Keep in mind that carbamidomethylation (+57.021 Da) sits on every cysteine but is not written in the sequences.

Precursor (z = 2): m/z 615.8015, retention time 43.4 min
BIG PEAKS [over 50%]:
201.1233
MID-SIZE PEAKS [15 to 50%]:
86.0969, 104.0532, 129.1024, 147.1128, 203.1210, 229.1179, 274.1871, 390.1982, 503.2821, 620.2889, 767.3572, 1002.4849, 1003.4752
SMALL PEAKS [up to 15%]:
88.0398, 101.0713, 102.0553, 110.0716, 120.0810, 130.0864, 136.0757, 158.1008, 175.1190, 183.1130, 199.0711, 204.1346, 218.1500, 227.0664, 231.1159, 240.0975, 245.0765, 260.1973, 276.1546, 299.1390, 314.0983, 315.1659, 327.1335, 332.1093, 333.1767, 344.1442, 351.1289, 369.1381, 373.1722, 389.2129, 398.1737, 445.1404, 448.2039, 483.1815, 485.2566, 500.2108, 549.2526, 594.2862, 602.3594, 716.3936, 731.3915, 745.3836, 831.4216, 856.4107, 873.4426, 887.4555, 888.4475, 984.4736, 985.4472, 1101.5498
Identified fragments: 147.11 -> y1 +K, 276.15 -> y2 +E, 390.20 -> y3 +N, 503.28 -> y4 +I, 716.39 -> y6 +NV, 887.46 -> y8 +GN, 1002.48 -> y9 +D, 229.12 -> b2 +DL, 344.14 -> b3 +D, 129.10 -> y1-H2O, 130.09 -> y1-NH3, 373.17 -> y3-NH3, 984.47 -> y9-H2O, 88.04 -> a1, 201.12 -> a2, 86.10 -> L/I immonium, 102.06 -> E immonium
Matches:
1. DLDGNNVINEK (high, 99%)
Modified residues: none
Elemental formula: C50H83N15O21
Monoisotopic mass: 1229.5888 Da
Precursor error: -0.3 ppm
Bonds covered: 7 of 10
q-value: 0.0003
Taxon: Segatella baroniae
Another precursor seems to contribute: EDSMFATDEGK/2 at m/z 615.25, with 204.13 -> y2, 245.08 -> b2, 332.11 -> b3, 333.18 -> y3, 448.20 -> y4, 549.25 -> y5, 620.29 -> y6, 767.36 -> y7

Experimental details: Species: Segatella baroniae B14. Sample conditions: strain: B14; material: cells; medium: M2-B. The peptides come from proteins digested with trypsin. Run on Q Exactive HF, fragmented with HCD.